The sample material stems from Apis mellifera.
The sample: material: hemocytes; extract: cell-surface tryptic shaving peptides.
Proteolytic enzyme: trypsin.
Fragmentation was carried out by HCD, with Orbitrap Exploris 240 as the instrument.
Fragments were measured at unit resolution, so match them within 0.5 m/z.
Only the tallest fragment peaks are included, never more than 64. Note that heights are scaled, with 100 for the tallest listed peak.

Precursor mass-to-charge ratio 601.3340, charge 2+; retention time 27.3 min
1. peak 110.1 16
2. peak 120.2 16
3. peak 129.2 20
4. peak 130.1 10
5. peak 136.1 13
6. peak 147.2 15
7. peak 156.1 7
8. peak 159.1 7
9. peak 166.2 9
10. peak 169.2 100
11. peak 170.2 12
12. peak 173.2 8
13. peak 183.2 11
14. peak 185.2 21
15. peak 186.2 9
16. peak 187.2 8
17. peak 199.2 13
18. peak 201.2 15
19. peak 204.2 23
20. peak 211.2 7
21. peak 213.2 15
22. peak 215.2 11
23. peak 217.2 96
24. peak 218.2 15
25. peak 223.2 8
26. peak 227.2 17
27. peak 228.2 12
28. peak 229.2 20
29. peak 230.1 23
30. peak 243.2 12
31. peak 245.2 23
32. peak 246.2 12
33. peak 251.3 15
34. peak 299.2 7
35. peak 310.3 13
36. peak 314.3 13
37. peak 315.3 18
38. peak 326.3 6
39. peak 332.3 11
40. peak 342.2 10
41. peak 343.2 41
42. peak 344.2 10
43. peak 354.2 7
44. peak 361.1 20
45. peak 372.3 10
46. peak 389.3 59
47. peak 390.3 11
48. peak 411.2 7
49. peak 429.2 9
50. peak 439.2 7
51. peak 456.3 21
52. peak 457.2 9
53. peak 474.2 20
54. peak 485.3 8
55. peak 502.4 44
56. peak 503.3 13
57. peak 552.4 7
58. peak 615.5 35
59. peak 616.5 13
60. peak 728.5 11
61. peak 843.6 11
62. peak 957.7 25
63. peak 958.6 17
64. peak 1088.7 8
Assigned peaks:
  129.2 y1-H2O
  147.2 y1
  204.2 y2
  217.2 a2
  227.2 b2-H2O
  245.2 b2
  314.3 y3-H2O
  315.3 y3-NH3
  332.3 y3
  342.2 b3-NH3
  372.3 y4-NH3
  389.3 y4
  390.3 y4 M+1
  456.3 b4-H2O
  474.2 b4
  485.3 y5-NH3
  502.4 y5
  503.3 y5 M+1
  615.5 y6
  616.5 y6 M+1
  728.5 y7
  843.6 y8
  957.7 y9
  958.6 y9 M+1
  1088.7 y10
Best match: IMNDIILGQGK
Match probability: 0.99
Mods: none | Chemical formula: C52H92N14O16S | Theoretical neutral mass: 1200.6536 Da | From protein: Larval-specific very high density lipoprotein precursor (726182, A0A7M6UWP8) | Residues: 1022-1032 | Residues whose order the peaks leave open: none